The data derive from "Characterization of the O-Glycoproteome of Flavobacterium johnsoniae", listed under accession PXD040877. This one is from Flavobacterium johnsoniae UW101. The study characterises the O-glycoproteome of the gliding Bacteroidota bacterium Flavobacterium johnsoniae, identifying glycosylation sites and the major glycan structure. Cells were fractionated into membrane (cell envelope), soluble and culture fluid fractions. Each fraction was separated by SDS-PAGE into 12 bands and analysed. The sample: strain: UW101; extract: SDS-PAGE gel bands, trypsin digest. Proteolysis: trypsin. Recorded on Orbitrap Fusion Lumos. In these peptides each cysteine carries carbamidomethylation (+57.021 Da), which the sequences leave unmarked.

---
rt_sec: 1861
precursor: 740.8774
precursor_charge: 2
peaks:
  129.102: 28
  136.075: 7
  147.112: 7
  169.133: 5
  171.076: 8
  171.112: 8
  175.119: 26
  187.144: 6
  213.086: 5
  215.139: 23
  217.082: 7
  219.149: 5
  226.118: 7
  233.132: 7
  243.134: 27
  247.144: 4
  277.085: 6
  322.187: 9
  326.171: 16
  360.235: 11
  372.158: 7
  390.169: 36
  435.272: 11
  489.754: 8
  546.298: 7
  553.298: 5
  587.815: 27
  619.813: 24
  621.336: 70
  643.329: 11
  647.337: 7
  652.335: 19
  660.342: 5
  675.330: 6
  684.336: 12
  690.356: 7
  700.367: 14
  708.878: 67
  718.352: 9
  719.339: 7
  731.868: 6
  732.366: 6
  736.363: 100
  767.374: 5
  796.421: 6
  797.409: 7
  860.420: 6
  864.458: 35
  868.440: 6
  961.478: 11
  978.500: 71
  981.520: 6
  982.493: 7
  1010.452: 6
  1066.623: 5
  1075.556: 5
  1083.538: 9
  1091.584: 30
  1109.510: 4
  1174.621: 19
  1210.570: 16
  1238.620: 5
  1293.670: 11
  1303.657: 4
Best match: IEM(+15.99)INKN(+0.98)GEIFR
Probability: 99%
Monoisotopic mass: 1479.7392 Da
Error: +0.7 ppm
Explained intensity: 75%
Protein: Peptidase, subfamily S1B unassigned peptidases (Fjoh_0019, A5FP10)
Species: Flavobacterium johnsoniae
Measured neutral mass: 1479.740 Da
Fragment ions:
175.12  y(1) +R
322.19  y(2) +F
435.27  y(3) +I
621.34  y(5) +GE
736.36  y(6) +N(+0.98)
864.46  y(7) +K
978.50  y(8) +N
489.75  y(8)^2
1091.58  y(9) +I
546.30  y(9)^2
1238.62  y(10) +M(+15.99)
619.81  y(10)^2
684.34  y(11)^2 +E
243.13  b(2) +IE
390.17  b(3) +M(+15.99)
860.42  b(7)
718.35  y(6)-H2O
719.34  y(6)-NH3
961.48  y(8)-NH3
1174.62  y(10)-CH4SO
587.82  y(10)-CH4SO^2
1303.66  y(11)-CH4SO
652.34  y(11)-CH4SO^2
675.33  y(11)-H2O^2
326.17  b(3)-CH4SO
372.16  b(3)-H2O
553.30  b(5)-CH4SO
796.42  b(7)-CH4SO
215.14  a(2)
708.88  parent-CH4SO^2
731.87  parent-H2O^2
732.37  parent-NH3^2
277.09  internal EM(+15.99)